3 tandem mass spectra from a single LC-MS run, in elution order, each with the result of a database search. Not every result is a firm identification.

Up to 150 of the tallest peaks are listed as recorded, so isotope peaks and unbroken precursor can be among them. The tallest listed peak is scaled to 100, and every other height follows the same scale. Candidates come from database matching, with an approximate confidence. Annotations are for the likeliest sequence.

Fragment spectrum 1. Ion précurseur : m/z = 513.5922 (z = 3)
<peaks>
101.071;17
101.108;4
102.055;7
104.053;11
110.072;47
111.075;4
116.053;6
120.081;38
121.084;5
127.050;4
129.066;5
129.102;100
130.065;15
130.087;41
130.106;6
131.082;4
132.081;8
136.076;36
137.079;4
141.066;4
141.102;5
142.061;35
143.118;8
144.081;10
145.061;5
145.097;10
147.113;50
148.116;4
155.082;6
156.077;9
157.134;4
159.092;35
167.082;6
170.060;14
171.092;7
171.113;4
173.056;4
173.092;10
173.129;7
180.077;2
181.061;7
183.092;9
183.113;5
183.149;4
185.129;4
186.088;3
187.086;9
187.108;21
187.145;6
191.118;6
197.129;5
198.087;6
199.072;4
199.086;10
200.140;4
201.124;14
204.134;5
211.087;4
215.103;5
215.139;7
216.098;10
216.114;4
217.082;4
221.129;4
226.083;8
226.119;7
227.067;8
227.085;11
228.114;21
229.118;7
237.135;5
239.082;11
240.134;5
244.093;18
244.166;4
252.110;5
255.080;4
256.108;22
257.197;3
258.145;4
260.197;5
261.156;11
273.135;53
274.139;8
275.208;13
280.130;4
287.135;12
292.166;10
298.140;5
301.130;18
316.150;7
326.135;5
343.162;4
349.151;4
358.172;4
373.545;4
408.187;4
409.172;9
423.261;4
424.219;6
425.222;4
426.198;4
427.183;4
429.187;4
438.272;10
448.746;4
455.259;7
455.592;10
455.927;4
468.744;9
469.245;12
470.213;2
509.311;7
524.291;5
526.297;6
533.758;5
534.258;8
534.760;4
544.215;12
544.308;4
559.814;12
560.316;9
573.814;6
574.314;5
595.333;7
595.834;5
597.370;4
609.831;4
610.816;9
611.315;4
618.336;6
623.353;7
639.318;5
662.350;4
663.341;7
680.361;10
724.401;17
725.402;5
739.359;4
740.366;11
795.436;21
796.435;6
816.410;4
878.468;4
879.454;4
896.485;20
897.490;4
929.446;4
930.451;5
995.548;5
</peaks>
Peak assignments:
ion	m/z
y1 +K	147.113
y2 +K	275.208
y3 +Y	438.272
y4 +A	509.311
y5 +N	623.353
y6 +T	724.401
y7 +A	795.436
y8 +T	896.485
y8^2	448.746
y9 +V	995.548
b2 +[Carbamidomethyl]-GW	301.130
b3 +Q	429.187
b4 +D	544.215
y1-H2O	129.102
y1-NH3	130.087
y2-H2O	257.197
y8-H2O	878.468
y8-NH3	879.454
y11-H2O^2	610.816
a2	273.135
int. TAT	274.139
int. ATN	287.135
int. DVT-H2O	298.140
int. DVT	316.150
int. QDV	343.162
int. NAY	349.151
int. ATNA	358.172
Q immonium	101.071
K immonium	101.108
Y immonium	136.076
W immonium	159.092
y1-H2O 13C	130.106
Y immonium 13C	137.079
y1 13C	148.116
y11-H2O^2 13C	611.315
y6 13C	725.402
y7 13C	796.435
y8 13C	897.490
Ranking:
1) [Carbamidomethyl]-GWQDVTATNAYKK - 0.70

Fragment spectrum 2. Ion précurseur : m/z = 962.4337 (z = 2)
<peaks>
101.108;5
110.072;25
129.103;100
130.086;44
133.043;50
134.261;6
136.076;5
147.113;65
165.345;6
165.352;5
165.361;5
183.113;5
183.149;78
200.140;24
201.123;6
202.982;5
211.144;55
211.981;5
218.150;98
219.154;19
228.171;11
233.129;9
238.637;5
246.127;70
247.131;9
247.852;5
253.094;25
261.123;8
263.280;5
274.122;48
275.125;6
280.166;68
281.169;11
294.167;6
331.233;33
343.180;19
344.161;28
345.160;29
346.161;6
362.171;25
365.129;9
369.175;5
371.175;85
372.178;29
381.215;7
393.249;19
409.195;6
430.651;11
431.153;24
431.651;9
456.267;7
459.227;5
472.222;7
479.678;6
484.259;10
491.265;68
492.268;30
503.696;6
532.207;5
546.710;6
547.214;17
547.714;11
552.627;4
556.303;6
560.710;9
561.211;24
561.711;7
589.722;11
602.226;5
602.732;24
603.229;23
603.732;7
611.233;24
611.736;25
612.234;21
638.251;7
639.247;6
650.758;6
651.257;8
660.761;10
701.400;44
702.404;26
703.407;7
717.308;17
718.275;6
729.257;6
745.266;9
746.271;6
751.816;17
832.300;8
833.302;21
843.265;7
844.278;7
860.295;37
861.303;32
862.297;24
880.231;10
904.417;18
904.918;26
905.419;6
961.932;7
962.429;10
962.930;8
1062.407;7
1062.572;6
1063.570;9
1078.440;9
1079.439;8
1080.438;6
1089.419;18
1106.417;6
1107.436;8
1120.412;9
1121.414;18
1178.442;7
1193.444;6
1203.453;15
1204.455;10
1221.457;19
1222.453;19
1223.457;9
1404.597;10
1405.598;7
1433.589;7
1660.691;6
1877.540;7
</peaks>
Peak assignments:
ion	m/z
y1 +K	147.113
y2 +A	218.150
y3 +I	331.233
y4 +C[Carbamidomethyl]	491.265
y6 +PI	701.400
y9 +PYT	1062.572
b2 +DH	253.094
b3 +R	409.195
b5 +C[Carbamidomethyl]C[Carbamidomethyl]	729.257
b6 +M	860.295
b8 +PY	1120.412
b8^2	560.710
b9 +T	1221.457
b9^2	611.233
y1-H2O	129.103
y1-NH3	130.086
y2-H2O	200.140
y2-NH3	201.123
b6-NH3	843.265
b9-H2O	1203.453
b9-H2O^2	602.226
b10-H2O^2	650.758
a6	832.300
int. PYT-H2O	344.161
int. C[Carbamidomethyl]IA	345.160
int. PYT	362.171
int. PIC[Carbamidomethyl]	371.175
int. PYTP	459.227
int. TPIC[Carbamidomethyl]	472.222
int. PIC[Carbamidomethyl]I	484.259
K immonium	101.108
H immonium	110.072
C(cam) immonium	133.043
Y immonium	136.076
y2 13C	219.154
int. C[Carbamidomethyl]IA 13C	346.161
int. PIC[Carbamidomethyl] 13C	372.178
y4 13C	492.268
b8^2 13C	561.211
b8^2 13C2	561.711
b9-H2O^2 13C	602.732
b9-H2O^2 13C2	603.229
b9-H2O^2 13C3	603.732
b9^2 13C	611.736
b9^2 13C2	612.234
b10-H2O^2 13C	651.257
y6 13C	702.404
y6 13C2	703.407
a6 13C	833.302
b6 13C	861.303
y9 13C	1063.570
b8 13C	1121.414
b9-H2O 13C	1204.455
b9 13C	1222.453
b9 13C2	1223.457
Ranking:
1) DHRC[Carbamidomethyl]C[Carbamidomethyl]MPYTPIC[Carbamidomethyl]IAK as its M+2 isotope - 0.99
Elemental formula: C80H128N24O23S4
Monoisotopic mass: 1920.8467 Da

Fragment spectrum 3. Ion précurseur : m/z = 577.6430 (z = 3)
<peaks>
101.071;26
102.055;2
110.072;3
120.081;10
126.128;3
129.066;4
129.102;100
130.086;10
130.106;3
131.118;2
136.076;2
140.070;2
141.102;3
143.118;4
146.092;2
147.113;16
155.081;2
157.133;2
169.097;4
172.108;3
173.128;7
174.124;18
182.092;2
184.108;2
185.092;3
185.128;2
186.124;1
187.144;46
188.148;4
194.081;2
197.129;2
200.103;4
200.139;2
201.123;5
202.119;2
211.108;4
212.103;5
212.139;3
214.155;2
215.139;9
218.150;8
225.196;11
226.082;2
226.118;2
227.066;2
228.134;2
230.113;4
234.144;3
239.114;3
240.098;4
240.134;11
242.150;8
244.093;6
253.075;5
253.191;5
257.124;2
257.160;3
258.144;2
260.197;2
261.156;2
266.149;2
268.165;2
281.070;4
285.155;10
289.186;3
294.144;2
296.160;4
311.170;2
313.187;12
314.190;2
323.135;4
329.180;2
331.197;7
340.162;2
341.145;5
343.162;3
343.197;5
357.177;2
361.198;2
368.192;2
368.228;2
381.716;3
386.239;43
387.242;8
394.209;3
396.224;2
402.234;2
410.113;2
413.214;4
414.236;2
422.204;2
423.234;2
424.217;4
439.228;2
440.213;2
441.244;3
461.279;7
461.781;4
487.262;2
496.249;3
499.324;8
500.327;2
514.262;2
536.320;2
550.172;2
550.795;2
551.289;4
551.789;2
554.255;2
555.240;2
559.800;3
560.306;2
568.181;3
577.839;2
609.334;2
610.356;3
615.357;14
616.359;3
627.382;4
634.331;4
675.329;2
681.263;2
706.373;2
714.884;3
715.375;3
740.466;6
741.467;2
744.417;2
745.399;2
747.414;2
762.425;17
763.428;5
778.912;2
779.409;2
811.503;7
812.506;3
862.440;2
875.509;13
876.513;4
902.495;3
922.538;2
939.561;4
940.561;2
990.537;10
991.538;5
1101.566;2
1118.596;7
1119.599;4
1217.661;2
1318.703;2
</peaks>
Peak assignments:
ion	m/z
y1 +K	147.113
y2 +S	234.144
y3 +P	331.197
y4 +A	402.234
y6 +GR	615.357
y7 +F	762.425
y7^2	381.716
y8 +L	875.509
y9 +D	990.537
y10 +Q	1118.596
y10^2	559.800
y11 +V	1217.661
y11^2	609.334
y12 +T	1318.703
b2 +[Carbamidomethyl]-VQ	285.155
b3 +Q	413.214
b4 +T	514.262
y1-NH3	130.086
y3-H2O	313.187
y7-H2O	744.417
y7-NH3	745.399
y9-NH3^2	487.262
y10-NH3	1101.566
y10-H2O^2	550.795
y10-NH3^2	551.289
y13-H2O^2	714.884
y13-NH3^2	715.375
y14-H2O^2	778.912
y14-NH3^2	779.409
b4-H2O	496.249
a1	129.102
a2	257.160
int. AP-CO	141.102
int. AP	169.097
int. TV-CO	173.128
int. PS	185.092
int. VQ-CO	200.139
int. TV	201.123
int. QT-CO	202.119
int. QT-H2O	212.103
int. VQ	228.134
int. QT	230.113
int. QD	244.093
int. QQ	257.124
int. QTV-H2O	311.170
int. QTV	329.180
int. VQD	343.162
int. QDL	357.177
int. FGR	361.198
Q immonium	101.071
F immonium	120.081
a1 13C	130.106
y3-H2O 13C	314.190
y10-NH3^2 13C	551.789
y10^2 13C	560.306
y6 13C	616.359
y7 13C	763.428
y8 13C	876.513
y9 13C	991.538
y10 13C	1119.599
Ranking:
1) [Carbamidomethyl]-VQQTVQDLFGRAPSK - 0.75

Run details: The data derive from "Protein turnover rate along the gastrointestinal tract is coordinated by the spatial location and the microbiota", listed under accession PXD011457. The sample was prepared from Mus musculus. Sample conditions: fraction: SAX fraction pH 11. Digestion of the proteins employed trypsin. Dissociation method: HCD.